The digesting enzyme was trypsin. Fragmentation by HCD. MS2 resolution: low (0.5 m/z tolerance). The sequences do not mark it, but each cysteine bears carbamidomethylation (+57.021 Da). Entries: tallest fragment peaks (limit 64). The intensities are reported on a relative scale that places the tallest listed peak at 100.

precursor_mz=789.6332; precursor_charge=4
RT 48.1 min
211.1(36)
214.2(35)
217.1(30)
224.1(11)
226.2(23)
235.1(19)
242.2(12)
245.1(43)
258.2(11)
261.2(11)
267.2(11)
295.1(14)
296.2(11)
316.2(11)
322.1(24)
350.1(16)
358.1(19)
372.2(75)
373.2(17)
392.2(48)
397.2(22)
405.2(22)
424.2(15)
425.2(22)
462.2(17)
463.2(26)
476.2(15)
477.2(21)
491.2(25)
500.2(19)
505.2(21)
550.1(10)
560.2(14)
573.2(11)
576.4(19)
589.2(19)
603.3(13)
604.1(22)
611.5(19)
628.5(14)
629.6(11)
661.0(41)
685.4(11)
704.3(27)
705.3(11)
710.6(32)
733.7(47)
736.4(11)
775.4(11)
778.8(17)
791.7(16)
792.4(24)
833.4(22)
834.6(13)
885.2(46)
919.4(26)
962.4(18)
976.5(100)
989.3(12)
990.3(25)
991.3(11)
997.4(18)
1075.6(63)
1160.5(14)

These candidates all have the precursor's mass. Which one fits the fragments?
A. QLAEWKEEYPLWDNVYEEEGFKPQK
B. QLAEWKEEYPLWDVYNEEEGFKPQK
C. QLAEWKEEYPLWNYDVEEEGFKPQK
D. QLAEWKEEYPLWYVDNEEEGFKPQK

Choice D, QLAEWKEEYPLWYVDNEEEGFKPQK.

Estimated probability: 99%
Ion assignments:
  372.2 y3
  500.2 y4
  704.3 y6
  833.4 y7
  962.4 y8
  603.3 y10(2+)
  661.0 y11(2+)
  710.6 y12(2+)
  791.7 y13(2+)
  990.3 y16(2+)
  242.2 b2
  589.2 b9(2+)
  224.1 b2-H2O
  295.1 b3-H2O
  424.2 b4-H2O
  997.4 b8-NH3
  1160.5 b9-NH3
  214.2 a2
  885.2 b7 or y14(2+)
  373.2 y3 isotope
  705.3 y6 isotope